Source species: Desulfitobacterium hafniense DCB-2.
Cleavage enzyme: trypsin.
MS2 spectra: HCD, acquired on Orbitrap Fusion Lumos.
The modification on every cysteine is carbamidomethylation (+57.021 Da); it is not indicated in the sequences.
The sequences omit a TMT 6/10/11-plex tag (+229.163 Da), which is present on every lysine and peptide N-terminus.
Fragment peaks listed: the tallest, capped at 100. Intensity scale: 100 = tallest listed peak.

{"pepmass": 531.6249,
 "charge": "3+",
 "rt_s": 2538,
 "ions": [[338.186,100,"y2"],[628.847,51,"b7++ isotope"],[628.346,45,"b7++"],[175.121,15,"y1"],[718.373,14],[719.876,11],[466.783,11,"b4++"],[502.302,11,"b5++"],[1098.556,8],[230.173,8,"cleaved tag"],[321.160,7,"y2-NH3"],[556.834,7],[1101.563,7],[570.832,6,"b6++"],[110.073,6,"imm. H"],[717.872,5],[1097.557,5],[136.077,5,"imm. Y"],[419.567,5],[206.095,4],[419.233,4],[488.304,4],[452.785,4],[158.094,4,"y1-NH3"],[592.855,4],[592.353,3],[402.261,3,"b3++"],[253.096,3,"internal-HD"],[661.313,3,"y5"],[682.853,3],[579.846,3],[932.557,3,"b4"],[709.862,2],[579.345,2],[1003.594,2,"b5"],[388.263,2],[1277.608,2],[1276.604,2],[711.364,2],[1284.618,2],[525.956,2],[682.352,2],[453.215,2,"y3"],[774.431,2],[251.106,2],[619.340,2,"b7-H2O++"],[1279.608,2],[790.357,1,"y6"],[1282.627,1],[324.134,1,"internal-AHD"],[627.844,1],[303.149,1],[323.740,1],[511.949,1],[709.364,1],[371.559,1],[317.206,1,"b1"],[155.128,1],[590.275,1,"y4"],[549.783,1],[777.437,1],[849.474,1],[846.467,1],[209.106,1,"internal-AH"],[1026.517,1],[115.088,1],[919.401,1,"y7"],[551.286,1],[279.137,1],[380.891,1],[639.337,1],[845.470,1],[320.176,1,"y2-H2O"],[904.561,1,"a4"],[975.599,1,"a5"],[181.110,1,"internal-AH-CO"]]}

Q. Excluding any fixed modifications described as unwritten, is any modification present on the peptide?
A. No reportable modification.

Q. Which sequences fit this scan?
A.
1. SKEEAHDYR: high, 99%

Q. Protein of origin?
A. Aspartyl/glutamyl-tRNA(Asn/Gln) amidotransferase subunit B (gatB, B8FP47), residues 270 to 278.

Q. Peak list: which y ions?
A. y1, y2, y3, y4, y5, y6 and y7.

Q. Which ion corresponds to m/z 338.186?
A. It is y2 at m/z 338.186: the last 2 residues (YR), charge 1+.